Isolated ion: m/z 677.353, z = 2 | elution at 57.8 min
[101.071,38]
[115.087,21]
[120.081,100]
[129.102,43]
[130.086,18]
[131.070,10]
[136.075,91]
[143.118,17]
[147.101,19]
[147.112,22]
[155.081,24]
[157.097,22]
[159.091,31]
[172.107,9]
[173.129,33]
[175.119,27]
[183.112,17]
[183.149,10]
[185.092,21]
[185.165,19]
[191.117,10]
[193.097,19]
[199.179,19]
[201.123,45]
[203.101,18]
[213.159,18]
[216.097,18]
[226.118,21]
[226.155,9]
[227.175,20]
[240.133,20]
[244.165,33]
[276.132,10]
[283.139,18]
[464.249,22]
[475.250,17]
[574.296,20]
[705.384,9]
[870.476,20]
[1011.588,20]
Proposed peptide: LSGYDILQGYPK
P(correct): 90%
Modified residues: none | Monoisotopic mass: 1352.6976 Da | Bond coverage: 4 of 11 | Taxon: Homo sapiens
Matched peaks:
101.07 Q immonium
129.10 y_1-H2O
130.09 y_1-NH3
136.08 Y immonium
147.11 y_1
173.13 a_2
183.11 b_2-H2O
201.12 b_2
226.16 y_2-H2O
240.13 b_3-H2O
244.17 y_2
464.25 y_4

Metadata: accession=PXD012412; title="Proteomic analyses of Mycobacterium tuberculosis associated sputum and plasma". Species listed for the study: Mycobacterium tuberculosis and Homo sapiens. Recorded for this sample: extract: FASP tryptic digest. Peptides were produced with trypsin as the protease. Instrument = Q Exactive; fragmentation = HCD.